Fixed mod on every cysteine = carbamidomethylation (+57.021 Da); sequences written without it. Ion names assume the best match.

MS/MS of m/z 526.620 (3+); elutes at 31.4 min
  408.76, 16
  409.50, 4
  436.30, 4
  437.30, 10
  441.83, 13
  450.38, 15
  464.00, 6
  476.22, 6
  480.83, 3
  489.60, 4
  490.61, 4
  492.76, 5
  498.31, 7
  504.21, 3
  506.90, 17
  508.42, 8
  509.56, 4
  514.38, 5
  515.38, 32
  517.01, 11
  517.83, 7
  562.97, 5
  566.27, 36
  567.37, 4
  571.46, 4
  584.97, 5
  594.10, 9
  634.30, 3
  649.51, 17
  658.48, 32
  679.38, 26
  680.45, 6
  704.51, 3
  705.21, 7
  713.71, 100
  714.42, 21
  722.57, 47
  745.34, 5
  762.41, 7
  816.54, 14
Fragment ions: 408.76 -> y6^2+ | 437.30 -> y3 | 450.38 -> b7^2+ | 504.21 -> b4-NH3 | 506.90 -> b8^2+ | 566.27 -> y4 | 567.37 -> y4 iso1 | 571.46 -> b9^2+ | 594.10 -> y9^2+ | 634.30 -> b5 | 649.51 -> y10-H2O^2+ | 658.48 -> y10^2+ | 679.38 -> y5 | 680.45 -> y5 iso1 | 722.57 -> y11^2+ | 762.41 -> b6 | 816.54 -> y6
Likeliest peptide: K(+6.02)QEELQHLEQQR(+6.02) 99%
Modified residues: a heavy SILAC label on K1 and a heavy SILAC label on R12
Chemical formula: C53[13C]12H108N22O23
Share of listed intensity explained: 50%
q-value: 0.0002
Protein: Plectin (Plec, Q9QXS1)
Protein positions: 2714-2725
Observed mass: 1576.838 Da

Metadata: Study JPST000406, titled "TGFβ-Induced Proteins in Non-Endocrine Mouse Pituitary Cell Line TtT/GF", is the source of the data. Biological source: Mus musculus. Conditions of this sample: strain: TtT/GF; material: cultured cells; silac mix: vehicle (light) and TGFβ (heavy); fraction: fraction 10. Digestion protease: trypsin. Acquisition was done on LTQ Orbitrap. Fragment masses are of low resolution, good to about 0.5 m/z.